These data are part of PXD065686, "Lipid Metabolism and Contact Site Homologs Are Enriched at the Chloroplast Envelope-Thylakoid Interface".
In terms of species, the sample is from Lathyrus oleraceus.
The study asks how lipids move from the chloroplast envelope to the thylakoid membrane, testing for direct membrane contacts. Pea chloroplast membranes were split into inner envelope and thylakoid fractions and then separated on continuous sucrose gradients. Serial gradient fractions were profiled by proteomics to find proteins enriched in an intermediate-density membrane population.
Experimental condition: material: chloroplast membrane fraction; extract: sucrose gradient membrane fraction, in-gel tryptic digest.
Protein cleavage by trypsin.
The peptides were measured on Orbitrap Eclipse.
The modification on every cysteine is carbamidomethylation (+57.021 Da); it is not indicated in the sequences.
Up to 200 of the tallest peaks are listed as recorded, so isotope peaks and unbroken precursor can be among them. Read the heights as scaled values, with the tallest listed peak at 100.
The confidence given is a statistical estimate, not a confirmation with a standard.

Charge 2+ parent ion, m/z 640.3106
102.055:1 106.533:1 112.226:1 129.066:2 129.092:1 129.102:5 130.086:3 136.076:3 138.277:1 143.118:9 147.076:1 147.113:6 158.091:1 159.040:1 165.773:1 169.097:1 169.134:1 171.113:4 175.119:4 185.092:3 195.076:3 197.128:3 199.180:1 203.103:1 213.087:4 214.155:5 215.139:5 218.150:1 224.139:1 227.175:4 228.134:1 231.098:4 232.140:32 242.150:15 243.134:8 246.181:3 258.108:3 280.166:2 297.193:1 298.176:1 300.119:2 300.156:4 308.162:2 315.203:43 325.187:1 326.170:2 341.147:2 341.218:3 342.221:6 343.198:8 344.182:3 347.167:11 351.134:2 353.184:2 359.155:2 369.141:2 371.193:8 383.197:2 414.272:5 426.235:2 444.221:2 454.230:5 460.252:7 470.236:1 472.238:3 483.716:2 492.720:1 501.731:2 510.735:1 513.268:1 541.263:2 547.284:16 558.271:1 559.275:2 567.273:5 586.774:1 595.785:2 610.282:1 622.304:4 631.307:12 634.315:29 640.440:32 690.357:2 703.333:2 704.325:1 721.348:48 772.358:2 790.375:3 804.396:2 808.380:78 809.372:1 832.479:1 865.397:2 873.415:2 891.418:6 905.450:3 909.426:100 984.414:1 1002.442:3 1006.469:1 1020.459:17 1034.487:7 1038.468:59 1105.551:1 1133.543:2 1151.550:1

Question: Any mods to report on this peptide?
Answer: No, nothing to report.

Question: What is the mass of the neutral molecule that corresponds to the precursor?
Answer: First m/z − 1.00728, then × 2: 1278.607 Da.

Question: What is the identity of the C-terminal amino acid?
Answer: Arginine, symbol R.

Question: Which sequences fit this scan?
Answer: AGIETSSSSIDGR
Match probability: 99%
Lower-ranked matches: -

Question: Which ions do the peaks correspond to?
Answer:
- y1, 175.119
- y2, 232.140
- y3, 347.167
- y4, 460.252
- y5, 547.284
- y6, 634.315
- y7, 721.348
- y8, 808.380
- y9, 909.426
- y10, 1038.468
- y11, 1151.550
- b2, 129.066
- b3, 242.150
- b4, 371.193
- b5, 472.238
- b6, 559.275
- y1-NH3, 158.091
- y7-H2O, 703.333
- y7-NH3, 704.325
- y8-H2O, 790.375
- y9-H2O, 891.418
- y10-H2O, 1020.459
- y10-H2O++, 510.735
- y11-H2O, 1133.543
- y11-H2O++, 567.273
- y12-H2O++, 595.785
- b3-H2O, 224.139
- b4-H2O, 353.184
- b5-H2O, 454.230
- b6-H2O, 541.263
- a3, 214.155
- a4, 343.198
- p-H2O++, 631.307
- internal-GI-CO, 143.118
- internal-GI, 171.113
- internal-ET-CO, 203.103
- internal-ET-H2O, 213.087
- internal-IE-CO, 215.139
- internal-ET, 231.098
- internal-IE, 243.134
- internal-GIE, 300.156
- internal-IET-H2O, 326.170
- internal-IET, 344.182
- E immonium, 102.055

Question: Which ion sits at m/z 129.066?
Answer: m/z 129.066 is due to b2, that is, the first 2 residues (AG), charge 1+.

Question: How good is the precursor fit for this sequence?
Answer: The m/z calculates to 640.3099, so the error is +1.2 ppm.

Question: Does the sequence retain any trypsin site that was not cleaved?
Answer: No, none.